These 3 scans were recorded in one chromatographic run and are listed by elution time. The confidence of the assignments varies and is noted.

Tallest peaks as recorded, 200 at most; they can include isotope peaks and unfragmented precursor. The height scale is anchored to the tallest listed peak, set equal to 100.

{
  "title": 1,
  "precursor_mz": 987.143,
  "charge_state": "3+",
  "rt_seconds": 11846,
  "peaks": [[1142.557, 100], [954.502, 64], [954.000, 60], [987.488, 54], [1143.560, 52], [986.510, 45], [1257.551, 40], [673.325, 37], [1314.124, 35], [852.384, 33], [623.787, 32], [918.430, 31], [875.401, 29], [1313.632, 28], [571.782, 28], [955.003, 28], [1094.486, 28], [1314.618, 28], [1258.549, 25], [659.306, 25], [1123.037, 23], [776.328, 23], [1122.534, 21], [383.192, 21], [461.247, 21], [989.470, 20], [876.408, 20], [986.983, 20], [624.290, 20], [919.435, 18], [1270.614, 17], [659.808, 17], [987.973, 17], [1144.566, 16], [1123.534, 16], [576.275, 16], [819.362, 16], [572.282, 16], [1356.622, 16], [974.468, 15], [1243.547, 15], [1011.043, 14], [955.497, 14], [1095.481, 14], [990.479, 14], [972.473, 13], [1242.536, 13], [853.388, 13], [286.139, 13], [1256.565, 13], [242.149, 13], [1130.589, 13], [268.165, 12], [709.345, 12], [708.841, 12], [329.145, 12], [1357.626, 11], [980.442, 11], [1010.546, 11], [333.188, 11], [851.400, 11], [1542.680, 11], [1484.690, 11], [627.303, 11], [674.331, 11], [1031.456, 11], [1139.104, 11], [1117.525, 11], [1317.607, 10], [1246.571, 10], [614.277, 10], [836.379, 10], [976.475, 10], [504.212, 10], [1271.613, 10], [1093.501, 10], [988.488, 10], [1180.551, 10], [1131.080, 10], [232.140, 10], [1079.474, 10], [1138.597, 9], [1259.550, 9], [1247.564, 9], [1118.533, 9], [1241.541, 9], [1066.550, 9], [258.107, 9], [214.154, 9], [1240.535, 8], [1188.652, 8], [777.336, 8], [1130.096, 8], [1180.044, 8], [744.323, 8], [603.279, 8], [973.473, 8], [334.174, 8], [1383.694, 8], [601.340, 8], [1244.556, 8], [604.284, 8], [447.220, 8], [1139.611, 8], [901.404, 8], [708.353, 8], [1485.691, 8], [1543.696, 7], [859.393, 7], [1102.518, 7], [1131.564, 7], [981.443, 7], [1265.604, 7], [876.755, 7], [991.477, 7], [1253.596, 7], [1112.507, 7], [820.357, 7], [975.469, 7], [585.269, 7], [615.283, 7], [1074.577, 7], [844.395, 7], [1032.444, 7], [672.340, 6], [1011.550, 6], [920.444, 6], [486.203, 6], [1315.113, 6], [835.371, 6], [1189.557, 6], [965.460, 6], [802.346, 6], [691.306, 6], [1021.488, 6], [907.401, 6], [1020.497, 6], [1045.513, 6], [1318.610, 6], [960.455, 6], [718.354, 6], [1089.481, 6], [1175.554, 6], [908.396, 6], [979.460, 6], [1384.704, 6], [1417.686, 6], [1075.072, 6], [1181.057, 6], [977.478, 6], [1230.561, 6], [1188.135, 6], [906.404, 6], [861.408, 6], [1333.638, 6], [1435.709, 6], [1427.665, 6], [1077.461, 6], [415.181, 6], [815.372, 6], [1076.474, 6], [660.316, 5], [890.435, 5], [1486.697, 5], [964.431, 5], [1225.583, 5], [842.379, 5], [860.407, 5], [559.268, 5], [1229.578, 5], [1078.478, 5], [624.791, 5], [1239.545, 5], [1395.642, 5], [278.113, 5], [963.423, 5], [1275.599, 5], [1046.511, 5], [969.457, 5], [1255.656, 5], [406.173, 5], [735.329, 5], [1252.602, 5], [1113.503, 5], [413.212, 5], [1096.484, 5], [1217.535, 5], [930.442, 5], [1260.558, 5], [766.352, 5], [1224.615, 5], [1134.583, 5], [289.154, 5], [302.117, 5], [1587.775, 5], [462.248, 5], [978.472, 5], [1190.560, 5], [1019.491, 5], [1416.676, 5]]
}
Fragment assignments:
y(6) 776.328
y(7) 875.401
y(8) 974.468
y(9) 1045.513
y(10) 1142.557
y(10)++ 571.782
y(11) 1270.614
y(12) 1383.694
y(20)++ 1122.534
y(21)++ 1180.044
y(22)++ 1229.578
y(24)++ 1313.632
y(25)+++ 930.442
b(3) 334.174
b(6) 601.340
y(11)-H2O 1252.602
y(11)-NH3 1253.596
y(11)-NH3++ 627.303
b(4)-H2O 413.212
b(14)-H2O 1427.665
int PAV 268.165
int AVD 286.139
int PAVD 383.192
y(10)++ isotope 572.282
y(6) isotope 777.336
y(7) isotope 876.408
y(8) isotope 975.469
y(9) isotope 1046.511
y(20)++ isotope 1123.037
y(20)++ 2nd isotope 1123.534
y(10) isotope 1143.560
y(10) 2nd isotope 1144.566
y(21)++ isotope 1180.551
y(21)++ 2nd isotope 1181.057
y(11) isotope 1271.613
y(24)++ isotope 1314.124
y(24)++ 2nd isotope 1314.618
y(24)++ 3rd isotope 1315.113
y(12) isotope 1384.704
Call: GIYPAVDPLDSTS(+27.99)TMLQPAVVGDEHYR
Certainty: long shot
Alternatives: GIYPAVDPLDS(+27.99)TSTMLQPAVVGDEHYR, long shot; GIYPAVDPLDSTST(+27.99)MLQPAVVGDEHYR, long shot; GIYPAVDPLDST(+27.99)STMLQPAVVGDEHYR, long shot

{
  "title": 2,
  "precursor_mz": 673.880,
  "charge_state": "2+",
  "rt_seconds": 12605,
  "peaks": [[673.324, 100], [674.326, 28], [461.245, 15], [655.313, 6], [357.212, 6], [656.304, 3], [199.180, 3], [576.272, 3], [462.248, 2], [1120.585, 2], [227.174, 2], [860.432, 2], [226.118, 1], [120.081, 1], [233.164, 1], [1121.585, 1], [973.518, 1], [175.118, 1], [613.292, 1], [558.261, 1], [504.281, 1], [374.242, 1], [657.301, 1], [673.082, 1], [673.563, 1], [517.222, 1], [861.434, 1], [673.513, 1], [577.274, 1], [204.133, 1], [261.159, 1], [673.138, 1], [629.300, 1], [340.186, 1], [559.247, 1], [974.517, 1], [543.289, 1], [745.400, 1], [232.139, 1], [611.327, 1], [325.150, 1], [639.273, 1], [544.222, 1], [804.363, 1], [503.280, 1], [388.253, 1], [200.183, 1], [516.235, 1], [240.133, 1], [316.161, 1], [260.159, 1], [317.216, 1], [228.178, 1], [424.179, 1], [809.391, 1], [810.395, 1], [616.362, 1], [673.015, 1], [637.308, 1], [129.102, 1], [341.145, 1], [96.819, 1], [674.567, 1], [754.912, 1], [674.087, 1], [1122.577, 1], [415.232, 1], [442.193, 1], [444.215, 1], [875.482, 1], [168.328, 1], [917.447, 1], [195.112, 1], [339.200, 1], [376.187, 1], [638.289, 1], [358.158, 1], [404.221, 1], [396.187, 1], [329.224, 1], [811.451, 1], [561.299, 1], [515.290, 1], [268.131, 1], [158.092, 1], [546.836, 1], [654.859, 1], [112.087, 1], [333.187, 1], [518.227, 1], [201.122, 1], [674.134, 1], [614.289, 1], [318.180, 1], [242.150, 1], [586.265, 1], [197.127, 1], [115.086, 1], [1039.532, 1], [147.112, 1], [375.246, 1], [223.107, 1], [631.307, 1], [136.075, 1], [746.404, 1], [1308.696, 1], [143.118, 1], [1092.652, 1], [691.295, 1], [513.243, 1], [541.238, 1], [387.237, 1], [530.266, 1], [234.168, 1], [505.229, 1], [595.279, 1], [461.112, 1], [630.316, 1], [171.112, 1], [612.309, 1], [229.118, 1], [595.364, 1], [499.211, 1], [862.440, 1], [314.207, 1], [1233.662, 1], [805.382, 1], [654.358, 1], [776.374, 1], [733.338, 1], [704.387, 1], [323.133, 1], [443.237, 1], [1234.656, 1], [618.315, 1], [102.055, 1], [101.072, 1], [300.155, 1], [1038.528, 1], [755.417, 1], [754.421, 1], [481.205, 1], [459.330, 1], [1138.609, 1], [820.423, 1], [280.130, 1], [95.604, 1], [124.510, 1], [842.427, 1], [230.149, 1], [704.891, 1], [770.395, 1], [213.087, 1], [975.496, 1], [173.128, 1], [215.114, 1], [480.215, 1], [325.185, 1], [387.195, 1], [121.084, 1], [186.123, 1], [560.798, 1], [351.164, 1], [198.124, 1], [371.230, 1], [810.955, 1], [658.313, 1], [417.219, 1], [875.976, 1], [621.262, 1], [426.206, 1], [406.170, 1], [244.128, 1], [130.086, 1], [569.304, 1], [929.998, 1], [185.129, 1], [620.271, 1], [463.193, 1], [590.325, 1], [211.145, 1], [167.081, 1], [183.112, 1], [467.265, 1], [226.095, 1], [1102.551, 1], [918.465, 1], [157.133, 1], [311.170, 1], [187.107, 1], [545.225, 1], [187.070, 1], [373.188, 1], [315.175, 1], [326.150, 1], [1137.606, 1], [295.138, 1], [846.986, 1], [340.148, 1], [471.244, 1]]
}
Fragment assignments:
y(1) 147.112
y(2) 204.133
y(3) 317.216
y(4) 388.253
y(5) 503.280
y(6) 616.362
y(7) 745.400
y(8) 860.432
y(9) 973.518
y(10) 1120.585
y(10)++ 560.798
y(11) 1233.662
b(2) 227.174
b(3) 374.242
y(1)-H2O 129.102
y(1)-NH3 130.086
y(2)-H2O 186.123
y(2)-NH3 187.107
y(4)-NH3 371.230
y(8)-H2O 842.427
a(2) 199.180
int AIG 242.150
int LDA 300.155
int IDE-H2O 340.148
int IDE 358.158
int FID 376.187
int IDEL 471.244
int FIDE 505.229
immonium E 102.055
immonium F 120.081
immonium F isotope 121.084
a(2) isotope 200.183
b(2) isotope 228.178
b(3) isotope 375.246
y(7) isotope 746.404
y(8) isotope 861.434
y(8) 2nd isotope 862.440
y(9) isotope 974.517
y(10) isotope 1121.585
y(11) isotope 1234.656
Call: IIFIDELDAIGK
Certainty: near certain
Alternatives: none in contention
Formula: C63H103N13O19

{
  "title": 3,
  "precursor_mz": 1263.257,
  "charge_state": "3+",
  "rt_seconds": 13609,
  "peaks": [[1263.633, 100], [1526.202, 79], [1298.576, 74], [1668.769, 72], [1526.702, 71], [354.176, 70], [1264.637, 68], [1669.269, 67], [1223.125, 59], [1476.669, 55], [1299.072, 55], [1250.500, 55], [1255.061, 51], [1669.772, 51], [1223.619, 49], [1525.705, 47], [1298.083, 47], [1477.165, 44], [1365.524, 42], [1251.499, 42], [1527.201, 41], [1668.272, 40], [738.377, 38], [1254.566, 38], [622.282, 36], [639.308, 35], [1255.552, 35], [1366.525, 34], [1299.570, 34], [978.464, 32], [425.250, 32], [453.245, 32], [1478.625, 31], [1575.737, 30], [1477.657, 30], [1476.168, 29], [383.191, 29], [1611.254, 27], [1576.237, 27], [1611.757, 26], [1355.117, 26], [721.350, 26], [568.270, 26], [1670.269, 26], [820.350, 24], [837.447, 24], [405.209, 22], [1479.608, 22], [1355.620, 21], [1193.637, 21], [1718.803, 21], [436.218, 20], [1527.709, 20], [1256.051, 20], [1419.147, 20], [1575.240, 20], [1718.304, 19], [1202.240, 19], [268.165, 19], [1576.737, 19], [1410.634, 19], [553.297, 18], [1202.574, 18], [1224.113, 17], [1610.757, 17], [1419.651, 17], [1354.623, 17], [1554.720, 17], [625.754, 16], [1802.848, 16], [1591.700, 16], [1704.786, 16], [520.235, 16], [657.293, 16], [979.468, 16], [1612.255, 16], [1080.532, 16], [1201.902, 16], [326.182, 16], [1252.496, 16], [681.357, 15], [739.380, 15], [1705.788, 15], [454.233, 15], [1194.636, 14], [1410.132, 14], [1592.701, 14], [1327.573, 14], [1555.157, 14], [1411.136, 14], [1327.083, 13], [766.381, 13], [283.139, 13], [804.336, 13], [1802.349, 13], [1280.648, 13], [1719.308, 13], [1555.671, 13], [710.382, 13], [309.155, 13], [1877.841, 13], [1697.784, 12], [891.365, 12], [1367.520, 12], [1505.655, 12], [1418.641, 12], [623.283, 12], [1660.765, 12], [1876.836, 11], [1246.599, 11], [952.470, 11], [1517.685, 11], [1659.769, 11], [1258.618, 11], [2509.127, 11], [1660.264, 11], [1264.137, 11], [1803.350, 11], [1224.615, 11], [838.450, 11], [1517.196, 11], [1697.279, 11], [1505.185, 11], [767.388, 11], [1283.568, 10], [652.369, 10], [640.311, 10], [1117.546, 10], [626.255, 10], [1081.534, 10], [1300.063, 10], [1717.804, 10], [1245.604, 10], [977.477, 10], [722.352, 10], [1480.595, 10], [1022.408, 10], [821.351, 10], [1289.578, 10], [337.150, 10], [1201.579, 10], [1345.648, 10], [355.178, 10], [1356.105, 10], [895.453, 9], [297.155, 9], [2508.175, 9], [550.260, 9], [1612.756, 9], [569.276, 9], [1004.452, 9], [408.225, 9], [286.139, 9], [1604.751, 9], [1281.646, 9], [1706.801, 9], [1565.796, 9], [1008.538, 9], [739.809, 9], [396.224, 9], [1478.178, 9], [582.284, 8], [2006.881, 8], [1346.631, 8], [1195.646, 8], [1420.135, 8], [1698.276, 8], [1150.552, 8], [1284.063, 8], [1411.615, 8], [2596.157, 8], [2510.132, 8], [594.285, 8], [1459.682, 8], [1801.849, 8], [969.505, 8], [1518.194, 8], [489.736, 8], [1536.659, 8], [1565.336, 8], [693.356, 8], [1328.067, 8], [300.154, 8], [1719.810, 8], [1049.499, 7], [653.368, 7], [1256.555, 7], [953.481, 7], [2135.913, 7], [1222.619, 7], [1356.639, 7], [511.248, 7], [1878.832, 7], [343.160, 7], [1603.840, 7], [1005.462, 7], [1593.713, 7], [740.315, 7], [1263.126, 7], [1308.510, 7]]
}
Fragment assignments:
y(3) 405.209
y(4) 520.235
y(5) 657.293
y(6) 820.350
y(8) 1022.408
y(11) 1250.500
y(11)++ 625.754
y(12) 1365.524
y(13) 1478.625
y(13)++ 739.809
y(14) 1591.700
y(15) 1704.786
y(17) 1876.836
y(22)++ 1254.566
y(23)++ 1298.083
y(24)++ 1354.623
y(25)++ 1418.641
y(26)++ 1476.168
y(27)++ 1525.705
y(28)++ 1575.240
y(29)++ 1610.757
y(30)++ 1668.272
y(31)++ 1717.804
y(33)++ 1801.849
b(3) 283.139
b(4) 354.176
b(5) 453.245
b(6) 568.270
b(7) 639.308
b(8) 738.377
b(9) 837.447
b(10) 952.470
b(11) 1080.532
b(12) 1193.637
b(13) 1280.648
y(23)-NH3++ 1289.578
y(25)-NH3++ 1410.132
y(27)-NH3++ 1517.196
y(30)-NH3++ 1659.769
b(6)-H2O 550.260
a(4) 326.182
a(5) 425.250
a(8) 710.382
int PAV 268.165
int AVD 286.139
int VDQ 343.160
int PAVD 383.191
int PAVDA 454.233
int PAVDAV 553.297
b(4) isotope 355.178
b(6) isotope 569.276
y(11)++ isotope 626.255
b(7) isotope 640.311
b(8) isotope 739.380
y(13)++ isotope 740.315
y(6) isotope 821.351
b(9) isotope 838.450
b(10) isotope 953.481
b(11) isotope 1081.534
b(12) isotope 1194.636
b(12) 2nd isotope 1195.646
y(11) isotope 1251.499
y(11) 2nd isotope 1252.496
y(22)++ isotope 1255.061
y(22)++ 2nd isotope 1255.552
y(22)++ 3rd isotope 1256.051
b(13) isotope 1281.646
y(23)++ isotope 1298.576
y(23)++ 2nd isotope 1299.072
y(23)++ 3rd isotope 1299.570
y(24)++ isotope 1355.117
y(24)++ 2nd isotope 1355.620
y(12) isotope 1366.525
y(12) 2nd isotope 1367.520
y(25)-NH3++ isotope 1410.634
y(25)-NH3++ 2nd isotope 1411.136
y(25)++ isotope 1419.147
y(25)++ 2nd isotope 1419.651
y(26)++ isotope 1476.669
y(26)++ 2nd isotope 1477.165
y(26)++ 3rd isotope 1477.657
y(27)-NH3++ isotope 1517.685
y(27)-NH3++ 2nd isotope 1518.194
y(27)++ isotope 1526.202
y(27)++ 2nd isotope 1526.702
y(27)++ 3rd isotope 1527.201
y(28)++ isotope 1575.737
y(28)++ 2nd isotope 1576.237
y(28)++ 3rd isotope 1576.737
y(14) isotope 1592.701
y(14) 2nd isotope 1593.713
y(29)++ isotope 1611.254
y(29)++ 2nd isotope 1611.757
y(29)++ 3rd isotope 1612.255
y(30)-NH3++ isotope 1660.264
y(30)-NH3++ 2nd isotope 1660.765
y(30)++ isotope 1668.769
y(30)++ 2nd isotope 1669.269
y(30)++ 3rd isotope 1669.772
y(15) isotope 1705.788
y(15) 2nd isotope 1706.801
y(31)++ isotope 1718.304
y(31)++ 2nd isotope 1718.803
y(31)++ 3rd isotope 1719.308
y(33)++ isotope 1802.349
y(33)++ 2nd isotope 1802.848
y(33)++ 3rd isotope 1803.350
y(17) isotope 1877.841
y(17) 2nd isotope 1878.832
Call: (+57.02)-AGPAVDAVVDQISPYLEEGDLLIDGGNSDYHDTER
Certainty: long shot
Alternatives: none in contention

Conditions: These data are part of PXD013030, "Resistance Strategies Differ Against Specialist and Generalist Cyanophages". Conditions of this sample: organism: Synechococcus; treatment: uninfected. Digestion protease: trypsin. Note that the data were acquired on Q Exactive with HCD fragmentation.